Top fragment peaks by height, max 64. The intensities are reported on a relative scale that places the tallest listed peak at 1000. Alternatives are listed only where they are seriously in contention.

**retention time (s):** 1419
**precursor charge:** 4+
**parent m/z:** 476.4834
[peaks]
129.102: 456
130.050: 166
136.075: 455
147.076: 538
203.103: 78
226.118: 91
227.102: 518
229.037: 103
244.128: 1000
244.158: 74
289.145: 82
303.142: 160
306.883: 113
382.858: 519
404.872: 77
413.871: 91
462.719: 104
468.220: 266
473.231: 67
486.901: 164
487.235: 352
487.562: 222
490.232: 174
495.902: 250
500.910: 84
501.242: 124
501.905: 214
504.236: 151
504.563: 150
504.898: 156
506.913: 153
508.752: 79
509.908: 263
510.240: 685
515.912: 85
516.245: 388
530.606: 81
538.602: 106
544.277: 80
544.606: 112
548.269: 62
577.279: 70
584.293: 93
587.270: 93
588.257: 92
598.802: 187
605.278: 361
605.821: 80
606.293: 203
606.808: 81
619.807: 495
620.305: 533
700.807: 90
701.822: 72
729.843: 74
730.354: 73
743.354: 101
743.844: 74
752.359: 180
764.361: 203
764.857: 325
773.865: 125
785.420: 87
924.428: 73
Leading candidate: KDSHHPAR(cit)TAHYGSLPQ (0.85)
Modifications: citrullination on R8
Elemental formula: C82H123N27O26
Monoisotopic mass: 1901.9133 Da
Matched intensity: 45%
Bonds covered: 10 of 16
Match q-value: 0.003
Protein match: Myelin basic protein (MBP, P02686)
Protein positions: 192-208
Order not fixed by the main ion series: K1-D2, S3-H4, P6-R8, A10-H11, L15-P16
Peak labels: 130.050 -> y1-NH3; 136.075 -> imm(Y); 147.076 -> y1; 226.118 -> b2-H2O; 227.102 -> b2-NH3; 244.128 -> b2; 303.142 -> b5^2+; 413.871 -> b11^3+; 468.220 -> b4; 487.235 -> y9^2+; 516.245 -> b9^2+; 577.279 -> a5; 587.270 -> b5-H2O; 588.257 -> b5-NH3; 605.278 -> b5; 620.305 -> b11^2+; 701.822 -> b12^2+; 730.354 -> b13^2+; 764.857 -> b14-H2O^2+; 773.865 -> b14^2+

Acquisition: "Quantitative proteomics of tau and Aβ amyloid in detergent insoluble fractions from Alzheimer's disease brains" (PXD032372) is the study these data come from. In terms of species, the sample is from Homo sapiens. Sample conditions: material: frontal cortex; clinical group: Alzheimer's disease. The protease used was Lys-N. Tandem mass spectra were obtained on Orbitrap Eclipse by means of HCD fragmentation.